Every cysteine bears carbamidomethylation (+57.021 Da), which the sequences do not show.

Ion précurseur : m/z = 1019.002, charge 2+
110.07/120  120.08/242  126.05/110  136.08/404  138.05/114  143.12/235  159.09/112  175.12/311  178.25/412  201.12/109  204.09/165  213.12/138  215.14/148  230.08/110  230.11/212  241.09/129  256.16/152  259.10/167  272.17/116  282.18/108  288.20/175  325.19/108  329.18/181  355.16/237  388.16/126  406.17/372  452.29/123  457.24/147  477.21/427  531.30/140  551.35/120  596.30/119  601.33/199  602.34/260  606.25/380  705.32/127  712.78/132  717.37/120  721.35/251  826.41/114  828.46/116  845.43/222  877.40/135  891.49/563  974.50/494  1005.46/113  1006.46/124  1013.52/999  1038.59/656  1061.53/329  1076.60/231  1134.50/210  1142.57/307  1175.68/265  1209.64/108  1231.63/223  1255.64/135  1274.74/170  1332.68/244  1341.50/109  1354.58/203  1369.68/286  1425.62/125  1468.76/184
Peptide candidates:
  [Carbamyl]-NTFAEVTGLSPGVTYYFK (prob. 90%)
Modified residues: carbamylation on the N-terminus | Source protein: Fibronectin (FN1, P02751) | Residues: 959-976 | Precursor neutral mass: 2035.989 Da | Order taken from the database: N1-T2, G8-L9, P11-V13, T14-Y15, Y16-K18
Annotation: y8 at 974.50; b4 at 477.21; Imm-Y at 136.08; b5 at 606.25; b3 at 406.17; y9 at 1061.53; y5 at 721.35; y12 at 1332.68; Imm-F at 120.08; y11 at 1231.63; b2 at 259.10; y3 at 457.24; b2-H2O at 241.09; b6 at 705.32; b3-H2O at 388.16

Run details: Source organism: Homo sapiens. Experimental condition: material: intervertebral disc; extract: 4M guanidine hydrochloride extract, tryptic peptides; fraction: high pH reversed-phase fraction 2. The proteins were cleaved with trypsin. Spectra were acquired by HCD fragmentation; the instrument was Orbitrap Fusion Lumos.